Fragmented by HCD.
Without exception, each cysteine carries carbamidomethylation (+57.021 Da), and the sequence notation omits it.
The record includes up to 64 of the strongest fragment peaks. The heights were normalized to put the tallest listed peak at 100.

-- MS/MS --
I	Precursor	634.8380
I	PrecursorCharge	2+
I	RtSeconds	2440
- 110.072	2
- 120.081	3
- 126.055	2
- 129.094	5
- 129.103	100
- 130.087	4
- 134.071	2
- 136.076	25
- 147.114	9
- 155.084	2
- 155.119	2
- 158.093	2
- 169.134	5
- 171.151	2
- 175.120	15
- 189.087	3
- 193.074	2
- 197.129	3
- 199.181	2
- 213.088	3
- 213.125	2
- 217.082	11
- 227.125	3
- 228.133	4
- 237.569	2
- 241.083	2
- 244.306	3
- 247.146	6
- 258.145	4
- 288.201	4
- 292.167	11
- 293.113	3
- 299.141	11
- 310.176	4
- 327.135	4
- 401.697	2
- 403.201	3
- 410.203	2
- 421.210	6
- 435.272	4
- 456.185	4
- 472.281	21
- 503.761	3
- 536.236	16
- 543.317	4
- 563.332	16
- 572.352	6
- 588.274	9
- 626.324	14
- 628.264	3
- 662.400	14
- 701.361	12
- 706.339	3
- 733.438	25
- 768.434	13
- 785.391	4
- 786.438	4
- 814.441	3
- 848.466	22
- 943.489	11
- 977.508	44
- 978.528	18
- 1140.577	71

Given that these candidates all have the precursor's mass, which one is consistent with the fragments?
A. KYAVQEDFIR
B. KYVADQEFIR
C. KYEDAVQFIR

Option C.

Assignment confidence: 99%
Interpreted peaks: 175.120 is y1; 288.201 is y2; 435.272 is y3; 563.332 is y4; 662.400 is y5; 733.438 is y6; 848.466 is y7; 977.508 is y8; 1140.577 is y9; 292.167 is b2; 421.210 is b3; 536.236 is b4; 706.339 is b6; 158.093 is y1-NH3; 403.201 is b3-H2O; 626.324 is p-NH3++; 228.133 is internal VQ; 293.113 is internal YE; 120.081 is immonium F; 136.076 is immonium Y